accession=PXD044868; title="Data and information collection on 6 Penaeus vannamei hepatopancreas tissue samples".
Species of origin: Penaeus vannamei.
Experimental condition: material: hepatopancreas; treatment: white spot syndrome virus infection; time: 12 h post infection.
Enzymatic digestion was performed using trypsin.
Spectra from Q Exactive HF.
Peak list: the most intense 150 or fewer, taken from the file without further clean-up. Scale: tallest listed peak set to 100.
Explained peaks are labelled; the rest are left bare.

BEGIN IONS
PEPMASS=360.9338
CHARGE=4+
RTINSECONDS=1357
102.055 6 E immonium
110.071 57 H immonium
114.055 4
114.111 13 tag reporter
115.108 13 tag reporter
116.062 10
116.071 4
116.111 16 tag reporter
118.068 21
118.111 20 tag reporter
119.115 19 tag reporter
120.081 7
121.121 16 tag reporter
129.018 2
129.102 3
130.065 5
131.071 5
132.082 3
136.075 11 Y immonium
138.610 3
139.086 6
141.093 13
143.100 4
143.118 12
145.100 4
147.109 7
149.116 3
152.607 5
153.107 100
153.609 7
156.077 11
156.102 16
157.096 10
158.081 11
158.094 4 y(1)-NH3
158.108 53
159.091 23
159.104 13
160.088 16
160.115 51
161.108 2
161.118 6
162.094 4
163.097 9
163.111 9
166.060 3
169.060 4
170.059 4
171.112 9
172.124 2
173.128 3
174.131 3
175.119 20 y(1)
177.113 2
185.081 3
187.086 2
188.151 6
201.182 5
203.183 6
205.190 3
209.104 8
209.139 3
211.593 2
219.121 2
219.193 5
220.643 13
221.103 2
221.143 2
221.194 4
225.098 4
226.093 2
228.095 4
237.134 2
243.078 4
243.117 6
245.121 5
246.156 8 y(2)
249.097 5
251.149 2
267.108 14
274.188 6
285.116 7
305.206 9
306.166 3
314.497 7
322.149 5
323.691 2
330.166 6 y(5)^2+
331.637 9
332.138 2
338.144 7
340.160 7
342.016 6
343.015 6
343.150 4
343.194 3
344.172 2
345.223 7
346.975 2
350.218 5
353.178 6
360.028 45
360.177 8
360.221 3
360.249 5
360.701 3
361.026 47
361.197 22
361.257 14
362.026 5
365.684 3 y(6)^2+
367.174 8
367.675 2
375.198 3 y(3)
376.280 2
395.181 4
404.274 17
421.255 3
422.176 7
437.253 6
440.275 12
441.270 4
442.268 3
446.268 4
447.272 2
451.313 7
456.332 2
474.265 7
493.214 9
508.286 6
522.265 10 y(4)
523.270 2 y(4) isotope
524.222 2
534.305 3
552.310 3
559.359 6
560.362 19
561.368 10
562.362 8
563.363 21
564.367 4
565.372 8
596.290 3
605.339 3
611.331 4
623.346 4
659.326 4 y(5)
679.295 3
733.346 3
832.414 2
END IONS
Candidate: (+304.21)-EGGYAHFEAR (very likely, 90%)
Precursor error: -2.7 ppm; Explained intensity: 18%; Bonds covered: 6 of 9; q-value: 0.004; Residues whose order the peaks leave open: E1-Y4